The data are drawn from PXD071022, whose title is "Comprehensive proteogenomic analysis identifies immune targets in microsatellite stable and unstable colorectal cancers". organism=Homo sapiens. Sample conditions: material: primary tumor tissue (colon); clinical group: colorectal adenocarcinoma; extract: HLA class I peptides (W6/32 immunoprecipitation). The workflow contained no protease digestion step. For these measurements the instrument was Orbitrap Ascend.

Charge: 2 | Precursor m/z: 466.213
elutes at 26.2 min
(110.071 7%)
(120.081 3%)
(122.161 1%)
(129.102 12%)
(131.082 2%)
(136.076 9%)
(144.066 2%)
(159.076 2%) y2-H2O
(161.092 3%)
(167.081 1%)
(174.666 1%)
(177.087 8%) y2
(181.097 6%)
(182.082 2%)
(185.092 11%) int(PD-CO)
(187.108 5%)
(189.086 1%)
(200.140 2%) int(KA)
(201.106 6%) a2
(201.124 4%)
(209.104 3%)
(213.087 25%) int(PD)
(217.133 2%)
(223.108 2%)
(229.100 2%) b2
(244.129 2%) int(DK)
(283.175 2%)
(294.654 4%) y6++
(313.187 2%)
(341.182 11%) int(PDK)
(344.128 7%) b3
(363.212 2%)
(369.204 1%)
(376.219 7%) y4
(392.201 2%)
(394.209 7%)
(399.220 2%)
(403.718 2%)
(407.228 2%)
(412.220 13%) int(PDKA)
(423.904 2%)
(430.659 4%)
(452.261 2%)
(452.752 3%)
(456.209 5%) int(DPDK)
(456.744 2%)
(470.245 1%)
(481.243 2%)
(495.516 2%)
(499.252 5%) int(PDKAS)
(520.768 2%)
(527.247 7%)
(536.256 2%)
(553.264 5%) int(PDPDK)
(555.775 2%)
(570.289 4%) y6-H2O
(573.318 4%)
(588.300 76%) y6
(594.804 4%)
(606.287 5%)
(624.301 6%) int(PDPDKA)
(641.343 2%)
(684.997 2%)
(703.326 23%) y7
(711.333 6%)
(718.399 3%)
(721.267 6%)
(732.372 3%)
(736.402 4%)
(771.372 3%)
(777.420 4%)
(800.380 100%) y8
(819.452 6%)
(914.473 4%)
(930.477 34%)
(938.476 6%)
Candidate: MPDPDKASA (99%)
Formula: C38H62N10O15S; Monoisotopic mass: 930.4117 Da; Matched intensity: 60%; Bond coverage: 5 of 8; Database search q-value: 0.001; Protein match: Rho GTPase-activating protein 29 (ARHGAP29, Q52LW3); Neutral mass: 930.411 Da; Stretches of unproven order: P4-D5, K6-A7, S8-A9